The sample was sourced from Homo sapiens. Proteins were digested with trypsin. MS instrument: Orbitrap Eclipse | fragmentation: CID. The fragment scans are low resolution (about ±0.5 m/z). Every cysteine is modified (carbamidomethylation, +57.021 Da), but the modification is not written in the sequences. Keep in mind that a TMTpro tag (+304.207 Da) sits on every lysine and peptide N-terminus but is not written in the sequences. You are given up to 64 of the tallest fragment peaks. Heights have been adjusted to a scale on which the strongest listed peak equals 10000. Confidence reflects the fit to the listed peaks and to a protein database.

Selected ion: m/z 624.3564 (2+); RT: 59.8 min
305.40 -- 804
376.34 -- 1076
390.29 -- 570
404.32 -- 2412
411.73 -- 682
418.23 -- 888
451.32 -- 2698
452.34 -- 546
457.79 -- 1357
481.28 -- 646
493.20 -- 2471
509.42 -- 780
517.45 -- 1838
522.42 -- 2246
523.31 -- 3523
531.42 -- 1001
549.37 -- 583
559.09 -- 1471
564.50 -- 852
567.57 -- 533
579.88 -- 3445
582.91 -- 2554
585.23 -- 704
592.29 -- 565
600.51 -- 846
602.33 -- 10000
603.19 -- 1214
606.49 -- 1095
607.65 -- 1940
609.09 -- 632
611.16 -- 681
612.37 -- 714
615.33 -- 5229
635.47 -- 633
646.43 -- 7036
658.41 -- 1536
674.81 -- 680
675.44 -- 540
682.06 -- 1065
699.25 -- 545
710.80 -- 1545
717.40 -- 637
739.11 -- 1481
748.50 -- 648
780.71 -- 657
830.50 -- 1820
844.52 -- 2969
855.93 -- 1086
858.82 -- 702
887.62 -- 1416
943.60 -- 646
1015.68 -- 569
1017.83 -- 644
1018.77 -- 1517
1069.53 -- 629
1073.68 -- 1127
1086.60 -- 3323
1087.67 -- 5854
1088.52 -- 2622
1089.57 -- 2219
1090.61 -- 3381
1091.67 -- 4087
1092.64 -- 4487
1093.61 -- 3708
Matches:
#1 VLEPSGWR | 98%
Modified residues: only the fixed ones
Elemental formula: C51[13C]7H91N13[15N]2O15
Precursor error: -1.0 ppm
Explained intensity: 32%
Bond coverage: 6 of 7
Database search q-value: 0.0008
Protein match: SHC SH2 domain-binding protein 1 (SHCBP1, Q8NEM2)
Species: Homo sapiens
Precursor neutral mass: 1246.698 Da
Fragment ions:
305.40 -- 804 <none>
376.34 -- 1076 <a1>
390.29 -- 570 <none>
404.32 -- 2412 <b1>
411.73 -- 682 <none>
418.23 -- 888 <y3>
451.32 -- 2698 <none>
452.34 -- 546 <none>
457.79 -- 1357 <none>
481.28 -- 646 <none>
493.20 -- 2471 <none>
509.42 -- 780 <none>
517.45 -- 1838 <b2>
522.42 -- 2246 <none>
523.31 -- 3523 <none>
531.42 -- 1001 <none>
549.37 -- 583 <none>
559.09 -- 1471 <none>
564.50 -- 852 <none>
567.57 -- 533 <none>
579.88 -- 3445 <none>
582.91 -- 2554 <none>
585.23 -- 704 <y5-NH3>
592.29 -- 565 <none>
600.51 -- 846 <none>
602.33 -- 10000 <y5>
603.19 -- 1214 <y5 13C>
606.49 -- 1095 <none>
607.65 -- 1940 <none>
609.09 -- 632 <none>
611.16 -- 681 <none>
612.37 -- 714 <none>
615.33 -- 5229 <prec-H2O 2+>
635.47 -- 633 <none>
646.43 -- 7036 <b3>
658.41 -- 1536 <none>
674.81 -- 680 <none>
675.44 -- 540 <none>
682.06 -- 1065 <none>
699.25 -- 545 <none>
710.80 -- 1545 <none>
717.40 -- 637 <none>
739.11 -- 1481 <none>
748.50 -- 648 <none>
780.71 -- 657 <none>
830.50 -- 1820 <b5>
844.52 -- 2969 <y7>
855.93 -- 1086 <none>
858.82 -- 702 <none>
887.62 -- 1416 <b6>
943.60 -- 646 <none>
1015.68 -- 569 <none>
1017.83 -- 644 <none>
1018.77 -- 1517 <none>
1069.53 -- 629 <none>
1073.68 -- 1127 <b7>
1086.60 -- 3323 <none>
1087.67 -- 5854 <none>
1088.52 -- 2622 <none>
1089.57 -- 2219 <none>
1090.61 -- 3381 <none>
1091.67 -- 4087 <none>
1092.64 -- 4487 <none>
1093.61 -- 3708 <none>